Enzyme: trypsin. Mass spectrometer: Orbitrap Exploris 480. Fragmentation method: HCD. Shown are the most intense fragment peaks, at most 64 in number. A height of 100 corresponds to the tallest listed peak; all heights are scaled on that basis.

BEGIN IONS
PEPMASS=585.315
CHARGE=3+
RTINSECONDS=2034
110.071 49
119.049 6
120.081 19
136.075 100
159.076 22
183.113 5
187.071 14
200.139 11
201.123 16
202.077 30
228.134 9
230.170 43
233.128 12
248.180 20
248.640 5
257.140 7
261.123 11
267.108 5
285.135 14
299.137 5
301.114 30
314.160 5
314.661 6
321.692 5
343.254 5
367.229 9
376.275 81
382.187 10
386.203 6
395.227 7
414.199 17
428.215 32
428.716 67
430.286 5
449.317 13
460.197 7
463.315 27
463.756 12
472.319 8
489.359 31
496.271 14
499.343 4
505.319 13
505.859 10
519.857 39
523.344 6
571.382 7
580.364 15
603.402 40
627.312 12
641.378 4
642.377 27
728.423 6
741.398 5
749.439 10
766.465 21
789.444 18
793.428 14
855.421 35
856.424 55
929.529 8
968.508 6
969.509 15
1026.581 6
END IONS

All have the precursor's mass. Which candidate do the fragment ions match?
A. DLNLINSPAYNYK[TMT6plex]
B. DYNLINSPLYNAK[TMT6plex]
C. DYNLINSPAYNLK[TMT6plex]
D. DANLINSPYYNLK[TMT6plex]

Best fit: D
Matched b and y ions per candidate: 1 for A, 1 for B, 4 for C and 9 for D.

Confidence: 99%
Marked peaks: {"376.275": "y1 +K[TMT6plex]", "489.359": "y2 +L", "603.402": "y3 +N", "766.465": "y4 +Y", "929.529": "y5 +Y", "1026.581": "y6 +P", "187.071": "b2 +DA", "301.114": "b3 +N", "414.199": "b4 +L", "749.439": "y4-NH3", "159.076": "a2", "386.203": "a4", "299.137": "internal-NSP", "136.075": "immonium Y", "230.170": "tag ion"}